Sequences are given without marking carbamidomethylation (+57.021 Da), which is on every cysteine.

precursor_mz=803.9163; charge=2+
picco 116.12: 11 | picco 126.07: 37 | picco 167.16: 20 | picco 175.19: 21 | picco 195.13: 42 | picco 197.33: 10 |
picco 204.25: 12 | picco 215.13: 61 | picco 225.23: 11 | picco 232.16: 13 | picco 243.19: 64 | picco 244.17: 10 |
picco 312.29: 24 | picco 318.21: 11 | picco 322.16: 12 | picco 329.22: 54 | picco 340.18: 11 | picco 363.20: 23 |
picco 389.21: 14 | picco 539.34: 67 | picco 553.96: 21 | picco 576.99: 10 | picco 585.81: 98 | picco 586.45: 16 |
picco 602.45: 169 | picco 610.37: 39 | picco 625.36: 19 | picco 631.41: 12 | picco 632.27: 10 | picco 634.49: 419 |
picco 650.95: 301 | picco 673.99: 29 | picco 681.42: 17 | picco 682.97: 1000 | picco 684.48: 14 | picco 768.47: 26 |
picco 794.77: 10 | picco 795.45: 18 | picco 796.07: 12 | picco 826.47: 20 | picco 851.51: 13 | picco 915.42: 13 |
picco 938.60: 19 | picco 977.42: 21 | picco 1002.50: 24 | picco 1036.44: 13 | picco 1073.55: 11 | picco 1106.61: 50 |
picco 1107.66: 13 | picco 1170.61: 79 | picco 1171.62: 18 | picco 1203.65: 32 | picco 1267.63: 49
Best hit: ELPPPASM[Oxidation]SAAPLPGR
Probability: 99%
Monoisotopic mass: 1605.8185 Da | Bond coverage: 11 of 15 | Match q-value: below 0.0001 | Residues the ladder does not order: E1-L2, P5-A6, S7-M8, P12-L13
Peak annotations: 175.19: y1; 232.16: y2; 243.19: b2; 329.22: y3; 539.34: y5; 585.81: y12 2+; 610.37: y6; 634.49: y13 2+; 673.99: y14-H2O 2+; 681.42: y7; 682.97: y14 2+; 768.47: y8; 1002.50: y10; 1170.61: y12; 1171.62: y12 M+1; 1267.63: y13

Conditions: Species of origin: Salmonella phage SPN3US. Recorded for this sample: material: cells; medium: M9CA medium with glucose. The proteins were cleaved with trypsin. Mass spectrometer used: Orbitrap Fusion Lumos. Expect fragment mass errors of up to 0.5 m/z.